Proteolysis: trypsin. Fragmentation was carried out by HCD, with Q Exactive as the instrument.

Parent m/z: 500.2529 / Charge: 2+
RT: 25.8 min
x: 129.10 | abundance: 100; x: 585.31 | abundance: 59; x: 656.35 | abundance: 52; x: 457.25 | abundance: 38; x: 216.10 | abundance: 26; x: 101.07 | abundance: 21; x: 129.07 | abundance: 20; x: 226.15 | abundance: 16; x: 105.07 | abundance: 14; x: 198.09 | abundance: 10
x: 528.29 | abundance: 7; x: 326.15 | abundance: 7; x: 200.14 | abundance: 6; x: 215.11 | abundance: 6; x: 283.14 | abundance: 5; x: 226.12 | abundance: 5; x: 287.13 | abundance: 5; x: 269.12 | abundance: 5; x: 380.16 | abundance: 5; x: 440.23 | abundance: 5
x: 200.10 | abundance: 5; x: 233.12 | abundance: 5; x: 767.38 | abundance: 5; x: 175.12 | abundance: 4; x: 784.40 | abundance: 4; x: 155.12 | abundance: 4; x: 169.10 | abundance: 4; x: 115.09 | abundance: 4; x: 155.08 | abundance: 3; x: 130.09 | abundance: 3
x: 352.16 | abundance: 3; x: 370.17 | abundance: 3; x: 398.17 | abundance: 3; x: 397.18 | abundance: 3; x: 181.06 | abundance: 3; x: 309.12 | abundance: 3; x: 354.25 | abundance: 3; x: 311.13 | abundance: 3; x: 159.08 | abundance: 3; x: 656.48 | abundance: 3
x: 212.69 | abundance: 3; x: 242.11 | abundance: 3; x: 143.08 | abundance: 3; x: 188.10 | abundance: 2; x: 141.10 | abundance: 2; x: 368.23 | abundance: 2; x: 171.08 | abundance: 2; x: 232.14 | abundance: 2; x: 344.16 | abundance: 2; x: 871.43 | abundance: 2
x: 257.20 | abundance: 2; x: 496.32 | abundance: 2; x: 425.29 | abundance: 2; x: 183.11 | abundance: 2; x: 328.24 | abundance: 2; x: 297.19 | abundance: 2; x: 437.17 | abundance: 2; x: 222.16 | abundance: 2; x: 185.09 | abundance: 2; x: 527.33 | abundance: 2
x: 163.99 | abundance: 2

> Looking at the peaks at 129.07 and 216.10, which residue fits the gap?
The two peaks differ by 87.03; this matches serine (S), residue mass 87.03.

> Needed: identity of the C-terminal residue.
Arginine (R).

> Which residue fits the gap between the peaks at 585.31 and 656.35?
Gap of 71.04 observed, consistent with residue mass 71.04 for alanine (A).

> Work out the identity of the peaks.
101.07 (a2) | 129.07 (b2) | 141.10 (AP-CO internal) | 159.08 (AS internal) | 169.10 (AP internal) | 175.12 (y1) | 188.10 (a3) | 198.09 (b3-H2O) | 200.10 (QA internal) | 215.11 (y2-NH3) | 216.10 (b3) | 226.12 (PQ internal) | 232.14 (y2) | 269.12 (ASQ-H2O internal) | 283.14 (PQG internal) | 287.13 (ASQ internal) | 326.15 (b4-H2O) | 344.16 (b4) | 397.18 (b5-H2O) | 398.17 (b5-NH3) | 440.23 (y4-NH3) | 457.25 (y4) | 528.29 (y5) | 585.31 (y6) | 656.35 (y7) | 767.38 (y8-NH3) | 784.40 (y8) | 871.43 (y9)

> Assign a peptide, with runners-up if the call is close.
GASQAGAPQGR
Confidence: 0.99
Not ruled out: none in contention

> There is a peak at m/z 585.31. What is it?
Peak m/z 585.31 -> y6: the last 6 residues (GAPQGR), charge 1+.

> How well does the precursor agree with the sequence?
That is an error of +1.9 ppm, since the calculated m/z is 500.2520.

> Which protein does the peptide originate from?
Gelsolin (GSN, P06396), residues 33 to 43.

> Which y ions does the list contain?
y1, y2, y4, y5, y6, y7, y8 and y9.